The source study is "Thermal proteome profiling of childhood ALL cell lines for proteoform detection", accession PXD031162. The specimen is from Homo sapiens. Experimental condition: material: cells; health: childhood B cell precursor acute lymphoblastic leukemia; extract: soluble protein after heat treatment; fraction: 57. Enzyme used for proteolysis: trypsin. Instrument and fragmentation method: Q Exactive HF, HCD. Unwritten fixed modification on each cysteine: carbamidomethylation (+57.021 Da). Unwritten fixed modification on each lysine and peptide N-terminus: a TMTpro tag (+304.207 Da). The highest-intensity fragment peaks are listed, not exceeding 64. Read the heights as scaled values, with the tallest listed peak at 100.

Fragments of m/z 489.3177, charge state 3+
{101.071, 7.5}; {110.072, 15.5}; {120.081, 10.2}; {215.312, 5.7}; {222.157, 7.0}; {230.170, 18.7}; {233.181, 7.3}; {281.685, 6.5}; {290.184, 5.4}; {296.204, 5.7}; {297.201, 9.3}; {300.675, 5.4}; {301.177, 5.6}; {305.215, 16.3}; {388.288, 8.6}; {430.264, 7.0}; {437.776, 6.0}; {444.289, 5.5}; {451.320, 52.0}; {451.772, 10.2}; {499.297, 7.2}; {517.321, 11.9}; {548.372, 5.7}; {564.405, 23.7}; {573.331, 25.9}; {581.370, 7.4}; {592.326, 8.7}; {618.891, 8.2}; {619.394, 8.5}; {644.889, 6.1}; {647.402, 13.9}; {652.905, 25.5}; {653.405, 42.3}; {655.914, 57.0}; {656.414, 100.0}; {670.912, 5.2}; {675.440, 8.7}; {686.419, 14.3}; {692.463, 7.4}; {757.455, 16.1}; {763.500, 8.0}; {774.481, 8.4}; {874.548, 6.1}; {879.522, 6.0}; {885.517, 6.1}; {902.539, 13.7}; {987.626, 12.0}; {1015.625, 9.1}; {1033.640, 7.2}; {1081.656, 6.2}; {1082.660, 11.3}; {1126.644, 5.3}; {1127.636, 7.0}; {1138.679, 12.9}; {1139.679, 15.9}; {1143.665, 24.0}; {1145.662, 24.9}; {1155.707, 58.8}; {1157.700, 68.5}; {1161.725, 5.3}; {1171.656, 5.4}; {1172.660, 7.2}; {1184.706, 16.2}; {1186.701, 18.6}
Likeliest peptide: REIAQLK
Est. probability: 0.98
Chemical formula: C53[13C]14H118N14[15N]4O17; Explained intensity: 24%; Measured neutral mass: 1464.931 Da; Order not shown by the fragments: R1-I3
Fragment matches: 101.071 (immonium Q), 305.215 (intact tag), 451.320 (y1), 451.772 (b5++), 564.405 (y2), 573.331 (b2-NH3), 686.419 (b3-NH3), 692.463 (y3), 757.455 (b4-NH3), 763.500 (y4), 774.481 (b4), 874.548 (a5), 885.517 (b5-NH3), 902.539 (b5), 987.626 (y6-H2O), 1015.625 (b6)